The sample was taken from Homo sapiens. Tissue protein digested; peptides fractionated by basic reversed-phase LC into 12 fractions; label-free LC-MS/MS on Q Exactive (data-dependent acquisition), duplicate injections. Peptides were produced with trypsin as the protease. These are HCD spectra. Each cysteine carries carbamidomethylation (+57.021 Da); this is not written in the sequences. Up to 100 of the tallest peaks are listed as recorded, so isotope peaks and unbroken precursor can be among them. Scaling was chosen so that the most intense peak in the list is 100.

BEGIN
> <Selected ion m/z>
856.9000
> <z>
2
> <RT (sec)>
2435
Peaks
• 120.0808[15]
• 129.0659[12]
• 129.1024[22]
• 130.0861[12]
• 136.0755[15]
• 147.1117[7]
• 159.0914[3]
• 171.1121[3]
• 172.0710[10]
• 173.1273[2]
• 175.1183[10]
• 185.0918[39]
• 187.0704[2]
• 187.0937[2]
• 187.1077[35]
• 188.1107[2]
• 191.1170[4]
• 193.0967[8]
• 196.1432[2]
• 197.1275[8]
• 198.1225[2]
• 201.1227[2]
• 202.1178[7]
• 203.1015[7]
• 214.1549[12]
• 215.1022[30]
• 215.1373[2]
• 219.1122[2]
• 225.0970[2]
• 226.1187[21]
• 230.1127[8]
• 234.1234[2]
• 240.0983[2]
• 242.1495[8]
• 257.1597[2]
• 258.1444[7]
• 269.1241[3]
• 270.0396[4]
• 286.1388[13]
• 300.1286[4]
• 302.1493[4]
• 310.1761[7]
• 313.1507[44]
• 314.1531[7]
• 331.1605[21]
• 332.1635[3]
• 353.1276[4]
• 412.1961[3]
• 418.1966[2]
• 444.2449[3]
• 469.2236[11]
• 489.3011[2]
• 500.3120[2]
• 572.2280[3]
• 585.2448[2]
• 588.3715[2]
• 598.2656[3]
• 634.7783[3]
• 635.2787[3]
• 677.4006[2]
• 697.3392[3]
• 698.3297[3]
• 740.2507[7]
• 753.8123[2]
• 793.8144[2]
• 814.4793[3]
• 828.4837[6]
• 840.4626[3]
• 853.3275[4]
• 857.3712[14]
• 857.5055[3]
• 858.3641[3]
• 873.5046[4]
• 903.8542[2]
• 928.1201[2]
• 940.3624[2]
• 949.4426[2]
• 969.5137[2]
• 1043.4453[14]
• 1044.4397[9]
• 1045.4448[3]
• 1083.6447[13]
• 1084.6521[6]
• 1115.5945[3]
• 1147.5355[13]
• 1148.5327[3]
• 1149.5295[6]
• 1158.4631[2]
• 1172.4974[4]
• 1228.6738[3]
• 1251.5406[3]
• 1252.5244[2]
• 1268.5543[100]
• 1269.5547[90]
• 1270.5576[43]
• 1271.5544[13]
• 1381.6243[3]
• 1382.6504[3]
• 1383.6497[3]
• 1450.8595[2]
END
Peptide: TTQIPQWCVEYMR at M+1 [90%]
Organism: Homo sapiens; Observed mass: 1711.785 Da (M+1 peak); Order not fixed by the main ion series: P5-Q6, W7-C8, Y11-M12
Fragment annotation:
| m/z | ion |
|---|---|
| 175.1183 | y1+ |
| 469.2236 | y3+ |
| 598.2656 | y4+ |
| 697.3392 | y5+ |
| 1043.4453 | y7+ |
| 1268.5543 | y9+ |
| 634.7783 | y9++ |
| 1381.6243 | y10+ |
| 203.1015 | b2+ |
| 331.1605 | b3+ |
| 444.2449 | b4+ |
| 1251.5406 | y9-NH3+ |
| 185.0918 | b2-H2O+ |
| 313.1507 | b3-H2O+ |
| 412.1961 | int(PQW) |
| 572.2280 | int(PQWC) |
| 136.0755 | immonium Y |
| 159.0914 | immonium W |
| 314.1531 | b3-H2O+ isotope |
| 332.1635 | b3+ isotope |
| 635.2787 | y9++ isotope |
| 1044.4397 | y7+ isotope |
| 1045.4448 | y7+ 2nd isotope |
| 1269.5547 | y9+ isotope |
| 1270.5576 | y9+ 2nd isotope |
| 1271.5544 | y9+ 3rd isotope |